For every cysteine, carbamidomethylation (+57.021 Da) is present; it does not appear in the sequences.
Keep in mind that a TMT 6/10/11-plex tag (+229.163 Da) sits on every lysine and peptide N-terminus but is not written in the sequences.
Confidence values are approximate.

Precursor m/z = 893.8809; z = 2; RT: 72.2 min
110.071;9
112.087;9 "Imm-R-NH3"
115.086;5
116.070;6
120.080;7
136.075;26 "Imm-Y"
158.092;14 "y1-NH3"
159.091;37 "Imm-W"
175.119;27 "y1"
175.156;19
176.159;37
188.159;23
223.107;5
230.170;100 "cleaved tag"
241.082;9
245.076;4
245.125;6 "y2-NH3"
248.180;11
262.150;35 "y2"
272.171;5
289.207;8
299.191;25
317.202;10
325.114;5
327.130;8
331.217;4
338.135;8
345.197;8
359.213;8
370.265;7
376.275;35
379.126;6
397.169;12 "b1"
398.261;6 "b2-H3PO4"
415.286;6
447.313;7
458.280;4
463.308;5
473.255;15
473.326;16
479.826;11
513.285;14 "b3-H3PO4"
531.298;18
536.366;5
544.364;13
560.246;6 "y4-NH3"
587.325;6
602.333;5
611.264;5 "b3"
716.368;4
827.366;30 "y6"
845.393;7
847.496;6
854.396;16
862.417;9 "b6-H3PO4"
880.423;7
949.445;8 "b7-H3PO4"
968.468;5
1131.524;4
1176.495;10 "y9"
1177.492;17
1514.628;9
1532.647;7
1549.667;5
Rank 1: S[Phospho]VDAYDSYWESR
Est. probability: 0.99
Not ruled out: none in contention
Molecular formula: C73[13C]4H109N17[15N]O29P | Calculated mass: 1785.7450 Da | Mass error: +1.3 ppm | Share of listed intensity explained: 43% | Cleavages seen: 5 of 11 | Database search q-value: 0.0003 | Protein: Spermatogenesis-associated protein 2 (SPATA2, Q9UM82) | Residues: 253-264 | Organism: Homo sapiens

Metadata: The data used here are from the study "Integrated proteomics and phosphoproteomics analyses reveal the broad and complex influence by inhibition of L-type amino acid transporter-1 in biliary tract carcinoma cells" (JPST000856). Biological source: Homo sapiens. Experimental condition: strain: KKU-213; material: biliary tract cancer cells; extract: IMAC phosphopeptide enrichment. The digesting enzyme was trypsin. The measurements were made on Q Exactive.